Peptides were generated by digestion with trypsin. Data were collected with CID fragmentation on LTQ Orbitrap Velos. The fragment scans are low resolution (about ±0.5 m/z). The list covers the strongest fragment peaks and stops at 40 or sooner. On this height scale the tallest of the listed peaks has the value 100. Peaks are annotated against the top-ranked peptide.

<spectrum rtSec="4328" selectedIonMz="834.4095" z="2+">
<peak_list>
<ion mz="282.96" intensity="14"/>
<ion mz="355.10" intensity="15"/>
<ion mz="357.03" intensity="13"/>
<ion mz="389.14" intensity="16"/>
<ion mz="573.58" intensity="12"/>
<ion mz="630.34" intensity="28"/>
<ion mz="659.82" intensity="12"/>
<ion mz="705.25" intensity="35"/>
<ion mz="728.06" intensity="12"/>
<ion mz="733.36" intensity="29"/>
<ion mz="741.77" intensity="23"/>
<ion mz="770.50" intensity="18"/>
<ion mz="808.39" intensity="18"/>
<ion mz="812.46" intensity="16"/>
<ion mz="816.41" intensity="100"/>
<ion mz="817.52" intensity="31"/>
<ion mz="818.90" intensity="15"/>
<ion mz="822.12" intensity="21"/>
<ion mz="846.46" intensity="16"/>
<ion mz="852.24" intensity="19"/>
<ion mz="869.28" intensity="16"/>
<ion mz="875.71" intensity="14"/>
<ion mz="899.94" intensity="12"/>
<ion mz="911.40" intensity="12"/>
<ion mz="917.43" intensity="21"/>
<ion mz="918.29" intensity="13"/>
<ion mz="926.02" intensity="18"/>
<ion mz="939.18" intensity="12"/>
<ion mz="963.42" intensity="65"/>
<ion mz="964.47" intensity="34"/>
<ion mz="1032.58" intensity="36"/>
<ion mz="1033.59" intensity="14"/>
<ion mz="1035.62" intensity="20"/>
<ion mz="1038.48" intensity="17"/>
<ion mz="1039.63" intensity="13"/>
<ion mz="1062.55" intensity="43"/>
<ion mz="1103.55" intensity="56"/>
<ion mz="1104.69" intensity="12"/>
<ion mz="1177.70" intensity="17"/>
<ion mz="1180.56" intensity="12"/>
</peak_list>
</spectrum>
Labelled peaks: 389.14 (y4), 630.34 (y7), 659.82 (y14(2+)), 705.25 (b8), 816.41 (y8), 817.52 (y8 M+1), 852.24 (b9), 963.42 (y9), 964.47 (y9 M+1), 1038.48 (b10), 1039.63 (b10 M+1), 1062.55 (y10)
Proposed peptide: DYAAGGAVFWGAIGQGK
Estimated probability: 0.90
Close rivals: nothing close
Modifications: none | Chemical formula: C77H110N20O22 | Calculated monoisotopic mass: 1666.8104 Da | Share of listed intensity explained: 45% | Backbone bonds with an ion: 6 of 16 | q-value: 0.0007 | Residues the ladder does not order: D1-A3, A4-A7, G11-I13, G14-K17